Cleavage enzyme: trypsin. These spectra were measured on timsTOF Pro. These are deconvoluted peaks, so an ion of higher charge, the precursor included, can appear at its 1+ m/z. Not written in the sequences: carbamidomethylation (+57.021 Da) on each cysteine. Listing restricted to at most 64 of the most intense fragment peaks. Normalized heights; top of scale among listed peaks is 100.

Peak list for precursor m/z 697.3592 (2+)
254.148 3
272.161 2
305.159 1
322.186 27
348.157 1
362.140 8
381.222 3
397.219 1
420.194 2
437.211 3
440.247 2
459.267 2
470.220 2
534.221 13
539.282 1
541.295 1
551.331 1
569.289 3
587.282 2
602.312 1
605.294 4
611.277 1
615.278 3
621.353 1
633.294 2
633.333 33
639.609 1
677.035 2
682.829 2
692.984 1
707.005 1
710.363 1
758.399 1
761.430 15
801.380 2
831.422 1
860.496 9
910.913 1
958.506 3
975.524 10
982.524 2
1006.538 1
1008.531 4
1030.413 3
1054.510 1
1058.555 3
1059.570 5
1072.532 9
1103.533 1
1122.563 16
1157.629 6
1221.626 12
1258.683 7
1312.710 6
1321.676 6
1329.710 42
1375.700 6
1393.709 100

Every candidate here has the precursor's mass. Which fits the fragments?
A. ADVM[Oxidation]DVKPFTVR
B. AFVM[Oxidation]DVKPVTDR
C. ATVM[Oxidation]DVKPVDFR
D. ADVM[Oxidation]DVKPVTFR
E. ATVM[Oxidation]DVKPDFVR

Candidate C. How many b and y ions does each candidate match? 0 for A, 0 for B, 13 for C, 2 for D and 10 for E.

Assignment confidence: 0.99
Peak assignments:
322.186 y2
437.211 y3
633.333 y5
761.430 y6
381.222 y6 2+
860.496 y7
975.524 y8
1122.563 y9
1221.626 y10
272.161 b3
534.221 b5
633.294 b6
1072.532 b10
305.159 y2-NH3
958.506 y8-NH3
1058.555 y9-CH4SO
1157.629 y10-CH4SO
602.312 y10-H2O 2+
1258.683 y11-CH4SO
254.148 b3-H2O
470.220 b5-CH4SO
569.289 b6-CH4SO
615.278 b6-H2O
1008.531 b10-CH4SO
1054.510 b10-H2O
605.294 a6
1393.709 prec
348.157 int TVM[Oxidation]
362.140 int VM[Oxidation]D
440.247 int DVKP